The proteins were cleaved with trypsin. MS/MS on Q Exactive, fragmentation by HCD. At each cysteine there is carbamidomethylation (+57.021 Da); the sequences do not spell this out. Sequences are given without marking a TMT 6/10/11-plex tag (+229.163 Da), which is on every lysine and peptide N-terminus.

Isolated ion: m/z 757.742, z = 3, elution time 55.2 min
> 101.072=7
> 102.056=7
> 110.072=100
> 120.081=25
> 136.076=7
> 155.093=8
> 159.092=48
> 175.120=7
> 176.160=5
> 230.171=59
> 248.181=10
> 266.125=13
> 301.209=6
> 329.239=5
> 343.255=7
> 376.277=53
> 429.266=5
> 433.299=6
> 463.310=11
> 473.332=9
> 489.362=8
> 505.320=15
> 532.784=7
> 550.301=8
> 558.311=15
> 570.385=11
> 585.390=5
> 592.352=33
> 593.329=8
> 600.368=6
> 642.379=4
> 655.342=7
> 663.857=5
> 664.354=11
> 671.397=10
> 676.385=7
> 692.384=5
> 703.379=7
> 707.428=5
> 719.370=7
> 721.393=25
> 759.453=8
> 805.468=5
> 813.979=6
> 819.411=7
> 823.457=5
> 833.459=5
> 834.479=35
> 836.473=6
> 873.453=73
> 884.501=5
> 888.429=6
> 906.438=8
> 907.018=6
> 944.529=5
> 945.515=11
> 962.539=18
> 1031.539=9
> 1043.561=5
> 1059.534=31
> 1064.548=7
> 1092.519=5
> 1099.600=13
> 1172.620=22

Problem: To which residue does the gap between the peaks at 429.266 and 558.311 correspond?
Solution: The gap is 129.045, which matches glutamate (E), residue mass 129.043.

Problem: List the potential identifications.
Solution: AQELSDWIHQLESEK - very high, 99%

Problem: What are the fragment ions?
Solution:
101.072 Imm-Q
102.056 Imm-E
110.072 Imm-H
159.092 Imm-W
230.171 whole tag
266.125 int(HQ)
301.209 b_1+
376.277 y_1+
429.266 b_2+
505.320 y_2+
550.301 y_7++
558.311 b_3+
592.352 y_3+
655.342 b_9++
671.397 b_4+
703.379 y_4-H2O+
719.370 b_10++
721.393 y_4+
834.479 y_5+
873.453 b_6+
944.529 y_6-H2O+
945.515 y_6-NH3+
962.539 y_6+
1031.539 a_7+
1059.534 b_7+
1099.600 y_7+
1172.620 b_8+

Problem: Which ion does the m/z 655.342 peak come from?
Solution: At m/z 655.342: b_9++, corresponding to the first 9 residues (AQELSDWIH), charge 2+.